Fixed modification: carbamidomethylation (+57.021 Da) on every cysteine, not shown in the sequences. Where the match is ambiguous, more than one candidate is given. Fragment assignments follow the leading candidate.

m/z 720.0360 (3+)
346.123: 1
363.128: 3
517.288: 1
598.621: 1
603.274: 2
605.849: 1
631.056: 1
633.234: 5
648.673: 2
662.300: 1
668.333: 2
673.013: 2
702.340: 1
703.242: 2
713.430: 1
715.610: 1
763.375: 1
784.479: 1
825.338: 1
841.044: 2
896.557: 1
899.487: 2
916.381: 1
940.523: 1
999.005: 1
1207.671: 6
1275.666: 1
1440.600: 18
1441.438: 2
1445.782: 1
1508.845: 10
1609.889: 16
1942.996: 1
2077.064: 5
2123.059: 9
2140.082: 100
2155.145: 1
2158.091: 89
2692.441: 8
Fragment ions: 896.557: y7 | 1207.671: y10 +SSH | 1508.845: y13 +STI | 1609.889: y14 +T | 1942.996: y16 +M(ox)W | 363.128: b3 +QSM(ox) | 633.234: b5-NH3 | 2158.091: precursor
Peptide matches:
1. QSM(ox)WTSTISSHLATK(hib)HLK (0.35)

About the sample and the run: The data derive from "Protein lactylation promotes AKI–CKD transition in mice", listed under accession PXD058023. The sample was sourced from Mus musculus. Sample details: material: kidney. The protease used was trypsin. The peptides were measured on timsTOF Pro. Note that fragments of known charge are reported as if singly charged.